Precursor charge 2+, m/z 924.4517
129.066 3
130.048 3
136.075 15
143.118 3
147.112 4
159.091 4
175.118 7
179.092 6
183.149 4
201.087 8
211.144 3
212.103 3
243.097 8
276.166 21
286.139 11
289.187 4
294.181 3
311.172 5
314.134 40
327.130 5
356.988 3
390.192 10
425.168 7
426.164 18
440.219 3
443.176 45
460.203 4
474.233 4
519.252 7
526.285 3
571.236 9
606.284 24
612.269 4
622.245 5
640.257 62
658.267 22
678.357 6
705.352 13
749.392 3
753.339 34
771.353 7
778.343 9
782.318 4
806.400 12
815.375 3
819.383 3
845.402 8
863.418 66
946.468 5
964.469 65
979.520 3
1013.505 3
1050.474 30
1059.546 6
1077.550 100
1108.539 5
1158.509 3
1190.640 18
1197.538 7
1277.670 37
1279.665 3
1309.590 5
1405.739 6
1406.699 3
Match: [Formyl]-VDAEQSILTGTVSQDTR
Est. probability: 90%
Chemical formula: C75H126N22O32
Precursor mass error: -1.1 ppm
Cleavages seen: 14 of 16
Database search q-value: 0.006
Species: Flavobacterium johnsoniae
Neutral mass: 1846.889 Da
Fragment annotation:
175.118,y1
201.087,internal AE
243.097,b2
276.166,y2
286.139,a3
314.134,b3
425.168,b4-H2O
443.176,b4
519.252,y4
571.236,b5
606.284,y5
640.257,b6-H2O
658.267,b6
705.352,y6
753.339,b7-H2O
771.353,b7
806.400,y7
863.418,y8
964.469,y9
1059.546,y10-H2O
1077.550,y10
1190.640,y11
1277.670,y12
1405.739,y13

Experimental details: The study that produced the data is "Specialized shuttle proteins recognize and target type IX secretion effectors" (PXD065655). Sample origin: Flavobacterium johnsoniae. Conditions of this sample: strain: CJ1827 (streptomycin-resistant derivative of ATCC 17061); material: cell lysate; medium: Casitone Yeast Extract (CYE); extract: anti-GFP co-immunoprecipitation after DSSO cross-linking. Proteolysis was carried out with trypsin. Note that the instrument was Q Exactive Plus. Fragments with a clear isotope pattern were recalculated as singly charged ions.